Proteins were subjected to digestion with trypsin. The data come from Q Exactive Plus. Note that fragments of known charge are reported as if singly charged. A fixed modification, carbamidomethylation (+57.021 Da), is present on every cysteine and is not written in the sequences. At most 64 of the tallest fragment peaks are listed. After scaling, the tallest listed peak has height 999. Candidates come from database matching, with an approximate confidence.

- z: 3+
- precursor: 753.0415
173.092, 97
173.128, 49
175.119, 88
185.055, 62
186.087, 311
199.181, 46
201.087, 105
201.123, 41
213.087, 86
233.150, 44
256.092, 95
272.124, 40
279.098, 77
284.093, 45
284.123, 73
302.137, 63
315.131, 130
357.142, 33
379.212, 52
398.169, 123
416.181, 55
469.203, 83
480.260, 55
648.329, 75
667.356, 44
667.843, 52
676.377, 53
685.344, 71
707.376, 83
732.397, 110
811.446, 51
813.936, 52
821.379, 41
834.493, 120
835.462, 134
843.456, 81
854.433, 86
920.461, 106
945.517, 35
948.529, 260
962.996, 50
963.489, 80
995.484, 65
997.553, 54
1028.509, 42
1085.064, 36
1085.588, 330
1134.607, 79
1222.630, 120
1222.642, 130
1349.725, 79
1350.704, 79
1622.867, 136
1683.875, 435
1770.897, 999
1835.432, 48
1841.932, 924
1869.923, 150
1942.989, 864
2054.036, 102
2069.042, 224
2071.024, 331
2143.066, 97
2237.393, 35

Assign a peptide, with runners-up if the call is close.
(carb)-AAETASGYIQHHLQNLTFGR (high)

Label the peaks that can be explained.
- internal TA, 173.092
- y(1), 175.119
- b(2), 186.087
- internal AE, 201.087
- internal AET-H2O, 284.123
- internal AET, 302.137
- b(3), 315.131
- y(3), 379.212
- b(4)-H2O, 398.169
- b(4), 416.181
- b(5)-H2O, 469.203
- y(4), 480.260
- y(6), 707.376
- y(12)²⁺, 732.397
- y(13)²⁺, 813.936
- y(8), 948.529
- y(17)-H2O²⁺, 962.996
- y(17)-NH3²⁺, 963.489
- y(9), 1085.588
- y(10), 1222.642
- y(11), 1350.704
- y(14), 1683.875
- y(15), 1770.897
- y(16), 1841.932
- y(17), 1942.989
- y(18)-H2O, 2054.036
- y(19), 2143.066

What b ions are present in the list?
b2, b3 and b4.